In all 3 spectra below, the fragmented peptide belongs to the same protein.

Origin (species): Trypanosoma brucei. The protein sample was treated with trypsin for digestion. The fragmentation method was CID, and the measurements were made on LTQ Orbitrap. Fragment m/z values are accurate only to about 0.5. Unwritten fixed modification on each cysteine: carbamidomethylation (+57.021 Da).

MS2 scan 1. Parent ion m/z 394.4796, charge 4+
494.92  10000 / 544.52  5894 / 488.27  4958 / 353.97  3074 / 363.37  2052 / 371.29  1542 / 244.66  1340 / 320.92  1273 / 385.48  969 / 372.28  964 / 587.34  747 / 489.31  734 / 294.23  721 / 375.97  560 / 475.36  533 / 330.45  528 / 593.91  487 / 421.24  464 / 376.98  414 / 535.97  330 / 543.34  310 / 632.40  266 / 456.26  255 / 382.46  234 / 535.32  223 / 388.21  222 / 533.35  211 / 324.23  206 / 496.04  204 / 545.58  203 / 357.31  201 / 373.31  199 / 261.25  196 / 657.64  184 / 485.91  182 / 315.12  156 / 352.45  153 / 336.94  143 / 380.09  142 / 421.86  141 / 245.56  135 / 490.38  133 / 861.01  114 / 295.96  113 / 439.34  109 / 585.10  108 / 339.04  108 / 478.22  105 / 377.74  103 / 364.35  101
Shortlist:
1. VKEVKQEFVVQNK (0.99)
Fragment ions:
244.66 y4++
294.23 y5++
363.37 b9+++
371.29 y3-H2O
421.24 b7++
456.26 b4
488.27 y4
489.31 y4 13C
494.92 b8++
535.32 b9-H2O++
544.52 b9++
587.34 y5
593.91 b10++

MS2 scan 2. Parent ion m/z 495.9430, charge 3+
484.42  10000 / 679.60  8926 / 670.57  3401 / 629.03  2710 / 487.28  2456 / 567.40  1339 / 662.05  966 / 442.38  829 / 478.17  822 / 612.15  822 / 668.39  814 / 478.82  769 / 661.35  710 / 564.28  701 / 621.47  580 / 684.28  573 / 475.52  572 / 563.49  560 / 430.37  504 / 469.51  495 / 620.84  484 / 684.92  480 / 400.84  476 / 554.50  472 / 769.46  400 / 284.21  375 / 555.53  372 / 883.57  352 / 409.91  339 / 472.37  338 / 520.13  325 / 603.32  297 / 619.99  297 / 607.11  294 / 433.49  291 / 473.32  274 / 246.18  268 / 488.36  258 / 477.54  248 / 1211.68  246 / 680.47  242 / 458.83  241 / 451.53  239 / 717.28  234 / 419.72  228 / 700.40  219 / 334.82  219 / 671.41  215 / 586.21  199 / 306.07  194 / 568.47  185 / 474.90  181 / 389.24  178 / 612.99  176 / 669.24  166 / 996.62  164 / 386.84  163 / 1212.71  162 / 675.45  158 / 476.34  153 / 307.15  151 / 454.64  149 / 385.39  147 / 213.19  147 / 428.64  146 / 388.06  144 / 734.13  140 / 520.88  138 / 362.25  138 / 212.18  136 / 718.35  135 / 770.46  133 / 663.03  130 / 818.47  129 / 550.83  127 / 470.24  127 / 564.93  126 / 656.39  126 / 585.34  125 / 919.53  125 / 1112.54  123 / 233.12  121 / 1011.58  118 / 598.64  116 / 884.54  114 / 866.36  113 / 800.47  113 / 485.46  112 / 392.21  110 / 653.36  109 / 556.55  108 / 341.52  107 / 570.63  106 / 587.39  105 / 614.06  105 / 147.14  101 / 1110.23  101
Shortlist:
1. KTMEINTTHAIVK (0.99)
Fragment ions:
246.18 y2
284.21 y5++
334.82 y6++
409.91 b7++
430.37 y4
442.38 y8++
472.37 b4-H2O
563.49 y10++
564.28 b10++
567.40 y5
568.47 y5 13C
603.32 b5
612.15 b11-H2O++
620.84 b11++
629.03 y11++
668.39 y6
669.24 y6 13C
670.57 b12++
679.60 y12++
700.40 b6-NH3
717.28 b6
718.35 b6 13C
769.46 y7
770.46 y7 13C
883.57 y8
884.54 y8 13C

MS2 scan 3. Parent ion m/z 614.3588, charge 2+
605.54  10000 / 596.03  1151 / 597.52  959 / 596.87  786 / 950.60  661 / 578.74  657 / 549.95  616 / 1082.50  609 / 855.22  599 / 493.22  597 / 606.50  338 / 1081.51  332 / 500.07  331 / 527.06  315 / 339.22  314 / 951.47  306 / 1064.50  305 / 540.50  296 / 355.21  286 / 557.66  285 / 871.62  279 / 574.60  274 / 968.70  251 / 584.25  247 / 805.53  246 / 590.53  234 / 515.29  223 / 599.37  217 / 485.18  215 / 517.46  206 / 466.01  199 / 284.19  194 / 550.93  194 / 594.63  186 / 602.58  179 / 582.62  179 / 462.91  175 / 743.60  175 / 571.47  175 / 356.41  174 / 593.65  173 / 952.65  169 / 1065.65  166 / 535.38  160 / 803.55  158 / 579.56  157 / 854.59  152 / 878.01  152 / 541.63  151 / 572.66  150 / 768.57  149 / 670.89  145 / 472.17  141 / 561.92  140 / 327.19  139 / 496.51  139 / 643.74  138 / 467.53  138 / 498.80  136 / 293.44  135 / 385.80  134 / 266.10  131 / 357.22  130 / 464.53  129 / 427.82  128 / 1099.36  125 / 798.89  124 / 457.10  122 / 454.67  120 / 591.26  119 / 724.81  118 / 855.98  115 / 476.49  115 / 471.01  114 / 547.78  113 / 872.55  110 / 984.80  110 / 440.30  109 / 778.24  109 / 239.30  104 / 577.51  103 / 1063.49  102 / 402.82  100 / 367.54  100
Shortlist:
1. ENLQQNKILK (0.99)
Fragment ions:
339.22 b3-H2O
355.21 y3-H2O
485.18 b4
549.95 y9++
596.03 b5-NH3
597.52 y5-H2O
605.54 parent-H2O++
871.62 y7
872.55 y7 13C
950.60 b8-H2O
968.70 b8
1064.50 b9-NH3
1065.65 b9-NH3 13C
1081.51 b9

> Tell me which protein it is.
Heat shock protein 83 (HSP83, P12861).

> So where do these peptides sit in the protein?
VKEVKQEFVVQNK (255-267), ENLQQNKILK (376-385), KTMEINTTHAIVK (607-619).

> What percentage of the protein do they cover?
That is 36 of 703 residues, so 5%.